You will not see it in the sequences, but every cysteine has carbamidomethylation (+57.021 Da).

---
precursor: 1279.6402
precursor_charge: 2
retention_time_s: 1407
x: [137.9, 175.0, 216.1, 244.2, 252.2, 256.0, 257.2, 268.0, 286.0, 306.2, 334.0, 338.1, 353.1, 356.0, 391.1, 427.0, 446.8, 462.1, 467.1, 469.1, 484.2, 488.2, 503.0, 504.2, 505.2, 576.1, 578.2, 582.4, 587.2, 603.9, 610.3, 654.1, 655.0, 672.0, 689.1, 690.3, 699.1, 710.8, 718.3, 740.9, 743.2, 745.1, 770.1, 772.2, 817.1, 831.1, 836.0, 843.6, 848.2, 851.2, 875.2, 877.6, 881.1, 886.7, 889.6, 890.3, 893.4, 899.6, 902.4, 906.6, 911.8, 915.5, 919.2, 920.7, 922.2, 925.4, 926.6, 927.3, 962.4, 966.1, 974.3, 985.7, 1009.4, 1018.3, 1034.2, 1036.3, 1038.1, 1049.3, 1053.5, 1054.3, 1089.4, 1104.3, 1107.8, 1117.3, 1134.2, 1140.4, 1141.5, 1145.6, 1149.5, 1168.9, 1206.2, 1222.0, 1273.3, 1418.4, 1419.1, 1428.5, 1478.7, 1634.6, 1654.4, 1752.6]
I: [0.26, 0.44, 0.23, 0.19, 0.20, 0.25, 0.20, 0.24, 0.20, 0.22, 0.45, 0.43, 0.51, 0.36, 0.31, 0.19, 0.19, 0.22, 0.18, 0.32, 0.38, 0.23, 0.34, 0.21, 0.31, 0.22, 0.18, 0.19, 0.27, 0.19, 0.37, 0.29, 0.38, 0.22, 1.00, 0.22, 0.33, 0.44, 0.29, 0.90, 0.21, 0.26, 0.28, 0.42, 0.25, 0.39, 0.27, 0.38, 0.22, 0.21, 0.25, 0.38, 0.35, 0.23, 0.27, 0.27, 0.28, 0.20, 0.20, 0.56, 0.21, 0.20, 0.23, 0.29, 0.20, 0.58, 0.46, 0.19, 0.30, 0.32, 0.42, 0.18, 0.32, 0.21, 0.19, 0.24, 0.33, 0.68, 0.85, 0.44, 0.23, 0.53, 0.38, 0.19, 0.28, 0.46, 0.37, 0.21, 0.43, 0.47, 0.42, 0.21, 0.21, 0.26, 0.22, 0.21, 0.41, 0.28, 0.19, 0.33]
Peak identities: {"175.0": "y1 +R", "503.0": "y4 +ITN", "718.3": "y6 +TN", "906.6": "y8 +ST", "582.4": "y11(2+) +GSI", "1418.4": "y14 +PAS", "1049.3": "y20(2+)", "1206.2": "y22(2+) +WQ", "334.0": "b2 +FW", "462.1": "b3 +Q", "576.1": "b4 +N", "689.1": "b5 +L", "925.4": "b7 +VH", "1053.5": "b8 +Q", "1140.4": "b9 +S", "655.0": "b11(2+) +PA", "672.0": "b5-NH3", "1036.3": "b8-NH3", "1634.6": "b15-H2O", "306.2": "a2", "690.3": "b5 13C", "1054.3": "b8 13C", "1141.5": "b9 13C"}
Interpretation: FWQNLVHQSPASGSISTTNITNR (confidence 99%)
Chemical formula: C111H172N34O36
Monoisotopic mass: 2557.2673 Da
Cleavages seen: 14 of 22
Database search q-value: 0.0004
Residues whose order the peaks leave open: V6-H7, P10-A11, G13-I15, S16-T17, T18-N19, I20-N22

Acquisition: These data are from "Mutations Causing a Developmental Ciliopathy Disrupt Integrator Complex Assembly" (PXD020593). The study covers Drosophila melanogaster and Homo sapiens. The sample: strain: S2. The digest was prepared with trypsin. Acquisition was done on Orbitrap Fusion. Fragment masses are of low resolution, good to about 0.5 m/z.